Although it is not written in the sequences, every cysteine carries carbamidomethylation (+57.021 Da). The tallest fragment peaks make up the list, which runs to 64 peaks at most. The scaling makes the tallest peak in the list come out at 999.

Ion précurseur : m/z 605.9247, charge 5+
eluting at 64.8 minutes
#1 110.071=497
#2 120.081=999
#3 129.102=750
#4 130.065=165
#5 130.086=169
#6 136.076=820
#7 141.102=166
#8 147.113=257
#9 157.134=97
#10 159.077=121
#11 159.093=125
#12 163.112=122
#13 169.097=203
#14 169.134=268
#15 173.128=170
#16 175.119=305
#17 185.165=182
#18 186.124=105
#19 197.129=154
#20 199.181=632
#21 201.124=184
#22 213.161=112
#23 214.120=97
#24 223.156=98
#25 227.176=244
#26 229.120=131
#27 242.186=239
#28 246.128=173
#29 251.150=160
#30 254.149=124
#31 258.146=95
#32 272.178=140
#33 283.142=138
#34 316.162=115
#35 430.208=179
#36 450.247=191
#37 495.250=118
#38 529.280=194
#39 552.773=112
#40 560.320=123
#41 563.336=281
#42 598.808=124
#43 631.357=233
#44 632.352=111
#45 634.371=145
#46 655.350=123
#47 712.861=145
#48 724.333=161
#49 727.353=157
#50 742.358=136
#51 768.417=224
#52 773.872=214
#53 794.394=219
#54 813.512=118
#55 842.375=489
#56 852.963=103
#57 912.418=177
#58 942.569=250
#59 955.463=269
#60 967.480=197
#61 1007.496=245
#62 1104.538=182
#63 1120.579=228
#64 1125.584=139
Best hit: HIAQLAGNSDLILPVPAFNVIN[Deamidated]GGSHAGNK
Probability: 0.90
PTMs: deamidation on N22; Elemental formula: C134H213N39O41; Precursor mass error: +3.0 ppm; Intensity explained: 39%; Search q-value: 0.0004; Protein: phosphopyruvate hydratase (ENO2, G1SK04); Species: Oryctolagus cuniculus; Observed mass: 3024.587 Da
Peak identities: F immonium = 120.081, y1-H2O = 129.102, H immonium = 110.071, y9 = 842.375, b5 = 563.336, y10 = 955.463, y1 = 147.113, b10 = 1007.496, b11 = 1120.579, internal PAFNV = 529.280, b4 = 450.247, internal PAFN = 430.208, y1-NH3 = 130.086, b2 = 251.150, y8 = 727.353, b6 = 634.371, y15^3 = 495.250, a2 = 223.156

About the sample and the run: Organism: Oryctolagus cuniculus. Sample conditions: material: brain-derived extracellular vesicles. The protease here was trypsin. Measurements were performed with Orbitrap Exploris 240 as the instrument.